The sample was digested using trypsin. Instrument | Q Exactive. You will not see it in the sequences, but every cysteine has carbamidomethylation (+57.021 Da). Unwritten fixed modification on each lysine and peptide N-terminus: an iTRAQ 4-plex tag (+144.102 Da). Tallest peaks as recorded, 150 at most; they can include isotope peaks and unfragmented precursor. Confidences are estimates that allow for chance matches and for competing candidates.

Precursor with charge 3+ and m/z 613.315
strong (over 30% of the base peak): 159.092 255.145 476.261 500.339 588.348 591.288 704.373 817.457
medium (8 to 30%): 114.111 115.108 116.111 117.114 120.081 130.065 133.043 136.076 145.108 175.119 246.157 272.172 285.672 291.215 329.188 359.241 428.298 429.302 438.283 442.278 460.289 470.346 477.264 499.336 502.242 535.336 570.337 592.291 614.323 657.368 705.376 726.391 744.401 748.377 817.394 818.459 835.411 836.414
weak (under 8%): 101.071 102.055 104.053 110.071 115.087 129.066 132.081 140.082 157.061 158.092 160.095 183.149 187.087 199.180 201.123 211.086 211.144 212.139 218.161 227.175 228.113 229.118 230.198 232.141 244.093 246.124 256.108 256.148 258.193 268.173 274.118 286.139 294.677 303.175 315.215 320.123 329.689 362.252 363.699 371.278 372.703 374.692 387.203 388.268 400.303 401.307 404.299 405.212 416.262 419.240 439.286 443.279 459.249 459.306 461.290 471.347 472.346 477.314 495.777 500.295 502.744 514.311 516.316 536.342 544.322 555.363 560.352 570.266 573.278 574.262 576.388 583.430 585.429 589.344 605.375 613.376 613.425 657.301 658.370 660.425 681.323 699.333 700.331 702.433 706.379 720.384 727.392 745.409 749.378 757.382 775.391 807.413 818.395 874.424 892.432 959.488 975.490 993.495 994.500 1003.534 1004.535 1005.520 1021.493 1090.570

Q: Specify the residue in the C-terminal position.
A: R, that is, arginine.

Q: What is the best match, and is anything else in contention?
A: TLTQCSWLLDGFPR, 99%

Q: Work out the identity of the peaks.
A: y1 175.119; y2 272.172; y3 419.240; y4 476.261; y5 591.288; y6 704.373; y7 817.457; y8 1003.534; y9 1090.570; b1 246.157; b2 359.241; b3 460.289; b4 588.348; b5 748.377; b6 835.411; b7 1021.493; y1-NH3 158.092; y2-NH3 255.145; y5-H2O 573.278; y5-NH3 574.262; y11-NH3 2+ 681.323; b3-H2O 442.278; b4-H2O 570.337; b6-H2O 817.394; a1 218.161; a4 560.352; a5 720.384; a6 807.413; a7 993.495; LL-CO internal 199.180; LD-CO internal 201.123; LL internal 227.175; LD internal 229.118; SW-CO internal 246.124; SW-H2O internal 256.108; SW internal 274.118; LDG internal 286.139; DGF internal 320.123; SWL internal 387.203; imm. Q 101.071; imm. F 120.081; imm. C(cam) 133.043; imm. W 159.092; intact tag 145.108; tag reporter 114.111; tag reporter 115.108; tag reporter 116.111; tag reporter 117.114; imm. W isotope 160.095; y2-NH3 isotope 256.148; b3-H2O isotope 443.279; b3 isotope 461.290; y4 isotope 477.264; y5 isotope 592.291; y6 isotope 705.376; y6 2nd isotope 706.379; b5 isotope 749.378; b6-H2O isotope 818.395; y7 isotope 818.459; b6 isotope 836.414; a7 isotope 994.500; y8 isotope 1004.535

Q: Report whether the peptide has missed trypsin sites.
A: No.

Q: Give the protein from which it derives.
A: GTP:AMP phosphotransferase AK3, mitochondrial (Ak3, Q9WTP7), residues 81 to 94.

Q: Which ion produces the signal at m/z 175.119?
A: At m/z 175.119: y1, corresponding to the last residue (R), charge 1+.

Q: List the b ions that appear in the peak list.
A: b1, b2, b3, b4, b5, b6 and b7.